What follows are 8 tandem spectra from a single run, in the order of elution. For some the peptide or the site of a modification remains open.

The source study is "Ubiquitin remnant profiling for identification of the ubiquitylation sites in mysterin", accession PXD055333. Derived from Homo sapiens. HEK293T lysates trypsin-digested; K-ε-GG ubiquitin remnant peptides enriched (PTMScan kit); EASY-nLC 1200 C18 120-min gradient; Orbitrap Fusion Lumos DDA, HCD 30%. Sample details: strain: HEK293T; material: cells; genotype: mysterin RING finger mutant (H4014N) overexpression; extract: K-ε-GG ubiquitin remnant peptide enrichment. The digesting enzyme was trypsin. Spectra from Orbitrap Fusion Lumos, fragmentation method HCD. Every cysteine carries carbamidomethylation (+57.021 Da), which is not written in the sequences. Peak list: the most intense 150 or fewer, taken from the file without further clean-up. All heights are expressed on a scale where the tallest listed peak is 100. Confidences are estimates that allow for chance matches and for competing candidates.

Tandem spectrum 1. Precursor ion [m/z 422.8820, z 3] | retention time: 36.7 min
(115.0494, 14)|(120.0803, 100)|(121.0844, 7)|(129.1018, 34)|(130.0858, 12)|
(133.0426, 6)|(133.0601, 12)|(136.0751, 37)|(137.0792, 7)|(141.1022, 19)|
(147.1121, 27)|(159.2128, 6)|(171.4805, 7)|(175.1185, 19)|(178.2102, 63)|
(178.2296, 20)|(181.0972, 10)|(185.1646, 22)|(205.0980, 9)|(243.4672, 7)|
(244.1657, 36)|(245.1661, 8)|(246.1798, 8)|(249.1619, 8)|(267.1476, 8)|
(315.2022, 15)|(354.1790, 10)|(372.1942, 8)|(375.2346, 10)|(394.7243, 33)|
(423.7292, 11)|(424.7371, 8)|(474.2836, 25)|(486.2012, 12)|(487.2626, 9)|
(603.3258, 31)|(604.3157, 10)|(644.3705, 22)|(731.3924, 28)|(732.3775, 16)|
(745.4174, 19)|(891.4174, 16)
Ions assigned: 120.0803: F immonium, 121.0844: F immonium iso1, 129.1018: y1-H2O, 130.0858: y1-NH3, 147.1121: y1, 205.0980: b2, 244.1657: y2, 245.1661: y2 iso1, 315.2022: y3, 644.3705: y5, 745.4174: y6
Peptide candidates:
  FGTSETSK[GG]APK, probable

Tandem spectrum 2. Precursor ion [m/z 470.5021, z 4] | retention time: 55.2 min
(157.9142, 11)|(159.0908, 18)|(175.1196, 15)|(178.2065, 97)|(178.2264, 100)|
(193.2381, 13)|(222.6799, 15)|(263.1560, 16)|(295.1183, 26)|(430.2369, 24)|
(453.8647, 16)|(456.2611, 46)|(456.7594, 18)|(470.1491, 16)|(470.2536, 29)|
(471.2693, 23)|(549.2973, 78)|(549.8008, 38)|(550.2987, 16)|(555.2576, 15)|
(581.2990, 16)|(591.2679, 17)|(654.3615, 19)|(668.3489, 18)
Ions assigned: 159.0908: W immonium, 175.1196: y1, 430.2369: y4, 456.2611: y8²⁺, 456.7594: y8²⁺ iso1, 549.2973: y9²⁺, 549.8008: y9²⁺ iso1, 550.2987: y9²⁺ iso2, 654.3615: y11²⁺
Peptide candidates:
  EAK[GG]EPLWIRPDAPSR, likely

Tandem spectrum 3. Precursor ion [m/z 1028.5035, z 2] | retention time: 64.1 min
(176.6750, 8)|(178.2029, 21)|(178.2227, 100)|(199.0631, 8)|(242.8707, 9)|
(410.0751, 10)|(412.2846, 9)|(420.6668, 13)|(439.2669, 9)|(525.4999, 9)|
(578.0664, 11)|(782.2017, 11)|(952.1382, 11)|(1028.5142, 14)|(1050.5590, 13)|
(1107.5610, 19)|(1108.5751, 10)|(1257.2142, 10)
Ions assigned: 1050.5590: y10, 1107.5610: y11
Peptide candidates:
  [Acetyl]-SSTQFNK[GG]GPSYGLSAEVK, possible

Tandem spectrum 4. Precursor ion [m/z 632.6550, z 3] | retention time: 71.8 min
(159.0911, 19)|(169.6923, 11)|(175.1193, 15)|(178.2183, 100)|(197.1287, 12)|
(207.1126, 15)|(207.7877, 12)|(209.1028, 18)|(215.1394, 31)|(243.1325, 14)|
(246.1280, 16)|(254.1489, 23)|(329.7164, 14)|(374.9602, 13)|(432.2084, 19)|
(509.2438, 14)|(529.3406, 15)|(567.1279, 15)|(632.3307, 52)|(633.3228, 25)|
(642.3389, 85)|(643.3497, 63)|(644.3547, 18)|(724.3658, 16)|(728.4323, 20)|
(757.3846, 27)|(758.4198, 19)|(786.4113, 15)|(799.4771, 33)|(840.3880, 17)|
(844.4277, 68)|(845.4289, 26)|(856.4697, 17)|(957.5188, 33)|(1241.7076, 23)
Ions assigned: 175.1193: y1, 215.1394: a2, 243.1325: b2, 757.3846: y5, 840.3880: b7, 844.4277: y6, 845.4289: y6 iso1, 957.5188: y7
Peptide candidates:
  EISFAYEVLSNPEK[GG]R, probable

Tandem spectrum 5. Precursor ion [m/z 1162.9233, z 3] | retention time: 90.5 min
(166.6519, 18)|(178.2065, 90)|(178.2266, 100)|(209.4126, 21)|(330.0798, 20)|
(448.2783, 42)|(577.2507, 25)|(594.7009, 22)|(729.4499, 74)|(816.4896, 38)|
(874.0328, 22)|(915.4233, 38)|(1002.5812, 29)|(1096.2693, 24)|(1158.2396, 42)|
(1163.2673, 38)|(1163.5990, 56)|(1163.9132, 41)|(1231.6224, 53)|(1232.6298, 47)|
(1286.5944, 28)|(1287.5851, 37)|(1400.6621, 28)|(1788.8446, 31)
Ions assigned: 448.2783: y4, 729.4499: y7, 816.4896: y8, 915.4233: b7, 1002.5812: y9, 1231.6224: y11, 1232.6298: y11 iso1, 1286.5944: b11
Peptide candidates:
  IYHCNINSQGVICLDILK[GG]DNWSPALTISK, probable

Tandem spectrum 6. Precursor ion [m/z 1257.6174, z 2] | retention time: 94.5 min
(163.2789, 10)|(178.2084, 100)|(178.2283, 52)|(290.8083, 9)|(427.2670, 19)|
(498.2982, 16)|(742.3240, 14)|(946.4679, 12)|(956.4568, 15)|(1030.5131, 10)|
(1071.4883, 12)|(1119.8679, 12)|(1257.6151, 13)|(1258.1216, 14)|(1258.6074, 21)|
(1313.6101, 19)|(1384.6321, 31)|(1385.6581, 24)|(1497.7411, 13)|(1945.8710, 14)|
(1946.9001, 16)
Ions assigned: 427.2670: b3, 498.2982: b4, 742.3240: y6, 946.4679: b8, 956.4568: y8, 1071.4883: y9, 1257.6151: parent²⁺, 1258.1216: parent²⁺ iso1, 1313.6101: y11, 1384.6321: y12, 1497.7411: y13, 1945.8710: y17
Peptide candidates:
  LAK[GG]AAFDDAIAELDTLSEESYK, probable

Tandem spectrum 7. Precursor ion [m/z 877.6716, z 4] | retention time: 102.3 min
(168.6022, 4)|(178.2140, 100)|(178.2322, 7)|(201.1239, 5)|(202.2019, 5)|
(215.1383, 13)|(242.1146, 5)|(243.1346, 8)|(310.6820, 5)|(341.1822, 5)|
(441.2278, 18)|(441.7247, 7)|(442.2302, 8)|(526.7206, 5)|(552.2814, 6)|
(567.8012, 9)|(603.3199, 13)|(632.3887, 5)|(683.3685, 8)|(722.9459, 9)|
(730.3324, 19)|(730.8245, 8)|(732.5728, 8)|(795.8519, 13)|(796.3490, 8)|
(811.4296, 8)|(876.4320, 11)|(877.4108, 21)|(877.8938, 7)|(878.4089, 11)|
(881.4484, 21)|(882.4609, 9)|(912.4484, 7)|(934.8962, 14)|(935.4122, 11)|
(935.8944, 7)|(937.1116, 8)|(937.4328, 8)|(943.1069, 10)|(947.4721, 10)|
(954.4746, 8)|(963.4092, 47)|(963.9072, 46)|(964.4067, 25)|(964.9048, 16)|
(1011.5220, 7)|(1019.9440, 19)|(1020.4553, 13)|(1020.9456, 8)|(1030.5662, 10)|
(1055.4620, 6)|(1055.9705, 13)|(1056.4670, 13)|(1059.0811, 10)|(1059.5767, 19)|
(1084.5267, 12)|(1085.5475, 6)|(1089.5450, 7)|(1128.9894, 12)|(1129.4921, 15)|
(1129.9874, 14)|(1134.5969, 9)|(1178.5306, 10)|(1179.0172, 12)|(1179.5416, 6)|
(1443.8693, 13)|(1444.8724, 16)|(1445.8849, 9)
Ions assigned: 215.1383: a2, 243.1346: b2, 552.2814: b5-H2O, 603.3199: y6, 683.3685: b6, 730.3324: y14²⁺, 795.8519: y15²⁺, 796.3490: y15²⁺ iso1, 811.4296: b7, 934.8962: y17²⁺, 947.4721: y9, 963.4092: y18²⁺, 963.9072: y18²⁺ iso1, 964.4067: y18²⁺ iso2, 964.9048: y18²⁺ iso3, 1019.9440: y19²⁺, 1055.4620: y20²⁺, 1055.9705: y20²⁺ iso1, 1056.4670: y20²⁺ iso2, 1084.5267: y10, 1128.9894: y21²⁺, 1129.4921: y21²⁺ iso1, 1129.9874: y21²⁺ iso2, 1178.5306: y22²⁺
Peptide candidates:
  ELAQQIQK[GG]VVM[Oxidation]ALGDYMGASCHACIGGTNVR, probable

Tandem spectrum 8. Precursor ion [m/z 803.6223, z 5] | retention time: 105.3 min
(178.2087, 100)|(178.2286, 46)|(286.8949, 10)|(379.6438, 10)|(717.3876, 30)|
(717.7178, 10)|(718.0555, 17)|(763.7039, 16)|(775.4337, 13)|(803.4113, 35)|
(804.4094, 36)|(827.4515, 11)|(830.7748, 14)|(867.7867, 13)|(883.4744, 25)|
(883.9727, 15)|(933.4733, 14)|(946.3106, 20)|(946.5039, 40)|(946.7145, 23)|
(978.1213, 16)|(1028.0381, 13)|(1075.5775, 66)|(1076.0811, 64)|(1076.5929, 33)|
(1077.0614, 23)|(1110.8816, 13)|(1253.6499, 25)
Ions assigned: 717.3876: y19³⁺, 717.7178: y19³⁺ iso1, 718.0555: y19³⁺ iso2, 775.4337: y6, 883.4744: y15²⁺, 883.9727: y15²⁺ iso1, 1075.5775: y19²⁺, 1076.0811: y19²⁺ iso1, 1253.6499: b12
Peptide candidates:
  VAEQVGIDRGDIPDLSQAPSSLLDALEQHLASLEGK[GG]K, possible
  VAEQVGIDRGDIPDLSQAPSSLLDALEQHLASLEGKK[GG], unlikely